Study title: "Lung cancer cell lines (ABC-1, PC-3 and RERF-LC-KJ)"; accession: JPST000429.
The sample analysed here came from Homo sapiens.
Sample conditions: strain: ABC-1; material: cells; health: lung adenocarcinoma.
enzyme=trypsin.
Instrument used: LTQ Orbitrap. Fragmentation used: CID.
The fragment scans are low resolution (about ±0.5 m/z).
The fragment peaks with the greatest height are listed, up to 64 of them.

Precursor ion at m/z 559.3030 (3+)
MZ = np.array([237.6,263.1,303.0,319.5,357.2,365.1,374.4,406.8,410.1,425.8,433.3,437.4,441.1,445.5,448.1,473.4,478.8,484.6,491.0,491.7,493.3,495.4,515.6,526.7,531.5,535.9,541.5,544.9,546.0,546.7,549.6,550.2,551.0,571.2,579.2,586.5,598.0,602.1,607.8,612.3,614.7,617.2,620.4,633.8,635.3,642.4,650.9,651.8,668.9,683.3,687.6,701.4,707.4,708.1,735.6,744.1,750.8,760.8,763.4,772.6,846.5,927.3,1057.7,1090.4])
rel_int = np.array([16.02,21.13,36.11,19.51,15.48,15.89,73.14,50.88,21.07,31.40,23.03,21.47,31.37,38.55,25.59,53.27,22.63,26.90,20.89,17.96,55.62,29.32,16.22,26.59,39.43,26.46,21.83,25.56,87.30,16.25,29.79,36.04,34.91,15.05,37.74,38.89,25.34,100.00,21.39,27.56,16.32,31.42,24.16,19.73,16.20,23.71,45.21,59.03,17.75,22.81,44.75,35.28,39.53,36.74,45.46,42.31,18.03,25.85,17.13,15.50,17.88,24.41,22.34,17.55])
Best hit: DFIDNQMLLLVAQR (high)
PTMs: none
Elemental formula: C74H122N20O22S
Calculated monoisotopic mass: 1674.8763 Da
Source protein: Protein phosphatase Slingshot homolog 3 (SSH3, Q8TE77)
Protein positions: 313-326
Species: Homo sapiens
Neutral mass: 1674.887 Da
Peak assignments: 263.1 b2; 374.4 y3; 406.8 y7++; 473.4 y4; 546.0 b9++; 586.5 y5; 650.9 y11++; 651.8 b11++; 687.6 b12++; 707.4 y12++